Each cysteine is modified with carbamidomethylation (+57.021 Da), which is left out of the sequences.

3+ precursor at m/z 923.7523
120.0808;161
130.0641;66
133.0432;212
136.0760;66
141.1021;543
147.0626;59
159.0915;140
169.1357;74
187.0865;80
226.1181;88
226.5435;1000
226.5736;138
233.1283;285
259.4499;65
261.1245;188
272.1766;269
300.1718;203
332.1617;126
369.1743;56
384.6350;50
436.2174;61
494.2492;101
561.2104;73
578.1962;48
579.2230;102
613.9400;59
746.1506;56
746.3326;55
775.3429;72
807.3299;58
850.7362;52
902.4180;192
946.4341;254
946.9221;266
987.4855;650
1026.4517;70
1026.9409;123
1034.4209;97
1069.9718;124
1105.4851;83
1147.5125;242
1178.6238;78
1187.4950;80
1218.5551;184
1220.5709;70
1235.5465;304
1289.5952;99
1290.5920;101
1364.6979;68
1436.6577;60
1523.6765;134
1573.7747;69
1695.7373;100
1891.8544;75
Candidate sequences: {"IWPYASCPVGDSFAACPTNENERK": "very high, 99%"}
Molecular formula: C120H177N33O39S2
Explained intensity: 54%
Cleavages seen: 12 of 23
Protein: Glycoside hydrolase family 92 protein (FOMPIDRAFT_62080, S8F5G2)
Observed mass: 2768.235 Da
Ion assignments: 987.4855 = y8, 494.2492 = y8^2, 1147.5125 = y9 +C, 1218.5551 = y10 +A, 1289.5952 = y11 +A, 1436.6577 = y12 +F, 1523.6765 = y13 +S, 1695.7373 = y15 +GD, 1891.8544 = y17 +PV, 946.4341 = y17^2, 1026.4517 = y18^2 +C, 1069.9718 = y19^2 +S, 1105.4851 = y20^2 +A, 1235.5465 = y22^2 +PY, 300.1718 = b2 +IW, 272.1766 = a2, 233.1283 = internal PY-CO, 261.1245 = internal PY, 332.1617 = internal PYA, 369.1743 = internal PVGD, 579.2230 = internal PYASC, 120.0808 = imm. F, 133.0432 = imm. C(cam), 136.0760 = imm. Y, 159.0915 = imm. W, 1290.5920 = y11 M+1

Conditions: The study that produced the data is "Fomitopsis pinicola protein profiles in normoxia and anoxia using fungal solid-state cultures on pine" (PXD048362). The sample is from Fomitopsis pinicola. Proteins were subjected to digestion with trypsin. Which instrument? Orbitrap Exploris 480.